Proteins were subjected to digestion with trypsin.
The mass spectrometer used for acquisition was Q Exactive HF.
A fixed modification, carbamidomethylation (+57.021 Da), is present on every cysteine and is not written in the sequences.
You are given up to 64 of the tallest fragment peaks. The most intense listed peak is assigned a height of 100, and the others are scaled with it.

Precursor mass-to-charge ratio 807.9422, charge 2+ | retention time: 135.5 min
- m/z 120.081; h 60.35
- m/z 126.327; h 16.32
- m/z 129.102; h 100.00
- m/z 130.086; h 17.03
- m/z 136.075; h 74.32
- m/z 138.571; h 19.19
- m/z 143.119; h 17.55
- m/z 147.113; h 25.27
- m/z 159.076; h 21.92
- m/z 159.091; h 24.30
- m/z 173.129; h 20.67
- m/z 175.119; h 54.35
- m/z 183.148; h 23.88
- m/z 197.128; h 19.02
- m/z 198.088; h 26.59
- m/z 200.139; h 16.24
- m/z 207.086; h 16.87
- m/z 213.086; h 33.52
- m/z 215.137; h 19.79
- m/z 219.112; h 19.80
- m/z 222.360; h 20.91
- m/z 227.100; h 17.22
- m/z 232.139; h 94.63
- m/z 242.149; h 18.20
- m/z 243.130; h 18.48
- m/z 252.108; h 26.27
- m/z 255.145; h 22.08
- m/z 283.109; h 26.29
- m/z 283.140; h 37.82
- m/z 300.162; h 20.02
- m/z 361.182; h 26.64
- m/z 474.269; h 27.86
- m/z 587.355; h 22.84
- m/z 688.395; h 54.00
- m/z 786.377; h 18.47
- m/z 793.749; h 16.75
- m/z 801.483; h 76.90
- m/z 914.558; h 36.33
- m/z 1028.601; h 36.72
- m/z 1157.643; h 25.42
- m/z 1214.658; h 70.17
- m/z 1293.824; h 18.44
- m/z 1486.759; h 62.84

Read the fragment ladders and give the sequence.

Precursor m/z 807.9422, charge 2+, neutral mass 1613.870 Da.

y series, C-terminal end first, starting from the mass of water plus a proton (19.018):
y1 175.119: +156.101 = R
y2 232.139: +57.020 = G
y3 361.182: +129.043 = E
y4 474.269: +113.087 = L/I
y5 587.355: +113.086 = L/I
y6 688.395: +101.040 = T
y7 801.483: +113.088 = L/I
y8 914.558: +113.075 = L/I
y9 1028.601: +114.043 = N
y10 1157.643: +129.042 = E
y11 1214.658: +57.015 = G
y? 1486.759: +272.101 = an unread stretch
The gap from the last y ion to the whole peptide (MH+) is 128.12, which corresponds to K

From these steps alone: K<272.101>GENLLTLLEGR. Each L may be isoleucine.

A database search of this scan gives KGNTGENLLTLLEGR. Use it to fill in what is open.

272.101 Da is GNT, whose residues add up to 272.112.
Its calculated mass is 1613.874 Da, and the precursor gives 1613.870.

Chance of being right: 99%
Ions assigned: 232.139 -> y(2), 801.483 -> y(7), 1214.658 -> y(11), 1486.759 -> y(14), 175.119 -> y(1), 688.395 -> y(6), 283.140 -> b(3)-17, 1028.601 -> y(9), 914.558 -> y(8), 474.269 -> y(4), 361.182 -> y(3), 1157.643 -> y(10), 587.355 -> y(5), 159.076 -> int TG, 300.162 -> b(3), 215.137 -> int LT, 197.128 -> int LT-18, 243.130 -> int LE